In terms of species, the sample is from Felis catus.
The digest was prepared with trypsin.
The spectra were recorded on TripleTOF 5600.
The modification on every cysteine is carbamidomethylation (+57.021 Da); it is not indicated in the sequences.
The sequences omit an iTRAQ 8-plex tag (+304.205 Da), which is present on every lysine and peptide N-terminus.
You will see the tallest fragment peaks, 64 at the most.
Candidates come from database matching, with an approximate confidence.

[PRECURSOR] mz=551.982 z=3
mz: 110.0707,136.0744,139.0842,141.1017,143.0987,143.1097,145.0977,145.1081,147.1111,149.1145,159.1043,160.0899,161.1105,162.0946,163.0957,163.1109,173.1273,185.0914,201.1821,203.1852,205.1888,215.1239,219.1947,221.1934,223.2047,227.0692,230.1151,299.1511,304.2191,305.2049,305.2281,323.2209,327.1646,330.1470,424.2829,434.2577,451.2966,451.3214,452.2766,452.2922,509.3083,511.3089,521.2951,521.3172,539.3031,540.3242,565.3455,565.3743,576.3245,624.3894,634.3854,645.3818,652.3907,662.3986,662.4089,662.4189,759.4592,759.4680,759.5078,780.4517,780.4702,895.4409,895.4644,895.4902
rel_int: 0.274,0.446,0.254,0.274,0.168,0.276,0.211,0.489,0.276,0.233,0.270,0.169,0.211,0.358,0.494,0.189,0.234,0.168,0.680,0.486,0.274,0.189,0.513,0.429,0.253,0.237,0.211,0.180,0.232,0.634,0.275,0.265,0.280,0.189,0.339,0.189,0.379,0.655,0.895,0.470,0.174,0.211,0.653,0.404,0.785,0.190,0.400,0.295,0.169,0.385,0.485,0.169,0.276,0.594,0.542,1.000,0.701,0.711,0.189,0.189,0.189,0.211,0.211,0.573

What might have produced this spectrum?
1. FSLQDPPNK - 99%

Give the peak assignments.
a1: 424.2829
y1: 451.3214
b1: 452.2766
a2: 511.3089
b2-H2O: 521.2951
b2: 539.3031
a3: 624.3894
b3-H2O: 634.3854
y3-NH3: 645.3818
b3: 652.3907
y3: 662.4089
y4: 759.4680
b4: 780.4517
b5: 895.4902